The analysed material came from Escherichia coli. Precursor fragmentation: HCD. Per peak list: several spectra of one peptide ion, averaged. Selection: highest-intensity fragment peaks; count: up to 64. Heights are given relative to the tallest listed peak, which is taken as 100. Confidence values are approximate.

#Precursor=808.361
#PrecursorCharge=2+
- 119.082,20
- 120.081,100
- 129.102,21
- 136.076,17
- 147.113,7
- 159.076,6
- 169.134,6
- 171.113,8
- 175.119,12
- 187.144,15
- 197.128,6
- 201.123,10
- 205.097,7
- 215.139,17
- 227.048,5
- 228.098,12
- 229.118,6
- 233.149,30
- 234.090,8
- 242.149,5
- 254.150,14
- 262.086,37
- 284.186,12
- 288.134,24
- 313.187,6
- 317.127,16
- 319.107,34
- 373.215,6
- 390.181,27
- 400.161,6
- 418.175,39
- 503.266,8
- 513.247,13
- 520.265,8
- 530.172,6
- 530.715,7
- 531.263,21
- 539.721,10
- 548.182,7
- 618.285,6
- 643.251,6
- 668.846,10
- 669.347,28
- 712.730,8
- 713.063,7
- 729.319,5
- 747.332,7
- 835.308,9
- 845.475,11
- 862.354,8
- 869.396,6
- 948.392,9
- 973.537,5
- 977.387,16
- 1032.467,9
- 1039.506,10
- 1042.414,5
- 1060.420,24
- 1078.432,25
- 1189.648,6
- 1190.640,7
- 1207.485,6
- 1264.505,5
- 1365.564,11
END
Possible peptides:
1. TC(+57.02)GVLSEDDTFGTIT 99%
PTMs: carbamidomethylation on C2
Formula: C67H106N16O28S
Explained intensity: 57%
Bond coverage: 10 of 14
Protein match: Bifunctional aldehyde-alcohol dehydrogenase AdhE (adhE, P0A9Q7)
Protein positions: 85-99
Taxon: Escherichia coli
Peak identities:
m/z 233.149: y2
m/z 869.396: y8
m/z 262.086: b2
m/z 319.107: b3
m/z 418.175: b4
m/z 531.263: b5
m/z 618.285: b6
m/z 747.332: b7
m/z 862.354: b8
m/z 977.387: b9
m/z 1078.432: b10
m/z 215.139: y2-H2O
m/z 400.161: b4-H2O
m/z 513.247: b5-H2O
m/z 729.319: b7-H2O
m/z 1060.420: b10-H2O
m/z 1207.485: b11-H2O
m/z 1264.505: b12-H2O
m/z 1365.564: b13-H2O
m/z 234.090: a2
m/z 390.181: a4
m/z 503.266: a5
m/z 159.076: GT internal
m/z 201.123: LS internal
m/z 205.097: FG internal
m/z 317.127: C(+57.02)GV internal
m/z 120.081: Imm-F